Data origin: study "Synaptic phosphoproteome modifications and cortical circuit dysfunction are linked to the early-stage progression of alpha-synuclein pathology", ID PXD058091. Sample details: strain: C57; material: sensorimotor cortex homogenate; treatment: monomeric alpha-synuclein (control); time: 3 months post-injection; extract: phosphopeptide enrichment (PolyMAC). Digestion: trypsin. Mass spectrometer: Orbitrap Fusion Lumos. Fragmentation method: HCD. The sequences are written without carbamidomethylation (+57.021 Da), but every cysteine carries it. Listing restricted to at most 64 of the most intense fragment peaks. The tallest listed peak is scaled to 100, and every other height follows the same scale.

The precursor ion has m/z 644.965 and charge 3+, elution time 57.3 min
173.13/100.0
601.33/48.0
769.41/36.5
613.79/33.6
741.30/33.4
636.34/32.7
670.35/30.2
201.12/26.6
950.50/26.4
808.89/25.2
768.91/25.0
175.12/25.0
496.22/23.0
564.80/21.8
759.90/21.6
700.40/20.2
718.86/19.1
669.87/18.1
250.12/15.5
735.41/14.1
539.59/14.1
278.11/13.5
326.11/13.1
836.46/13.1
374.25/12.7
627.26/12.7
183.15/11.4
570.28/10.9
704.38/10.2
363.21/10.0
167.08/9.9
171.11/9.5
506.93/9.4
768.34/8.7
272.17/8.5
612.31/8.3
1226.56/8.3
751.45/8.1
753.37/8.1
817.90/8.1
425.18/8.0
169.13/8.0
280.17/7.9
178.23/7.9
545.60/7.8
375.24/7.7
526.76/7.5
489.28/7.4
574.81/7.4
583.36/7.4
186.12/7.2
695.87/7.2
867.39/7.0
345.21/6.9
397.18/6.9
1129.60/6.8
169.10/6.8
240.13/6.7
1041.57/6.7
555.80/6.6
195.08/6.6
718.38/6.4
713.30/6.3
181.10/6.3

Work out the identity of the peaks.
y1 175.12, y3 375.24, y5 601.33, y7 867.39, y9++ 526.76, y10++ 570.28, y11++ 613.79, y13++ 718.86, b2 201.12, y6-H3PO4 670.35, y7-H3PO4 769.41, y10-H3PO4 1041.57, y11-H3PO4++ 564.80, y13-H3PO4++ 669.87, y14-H3PO4++ 753.37, y15-H3PO4++ 817.90, a2 173.13, internal-GK 186.12

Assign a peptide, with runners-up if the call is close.
SLES[Phospho]PLSSGKVS[Phospho]PESIR
Conf.: almost certain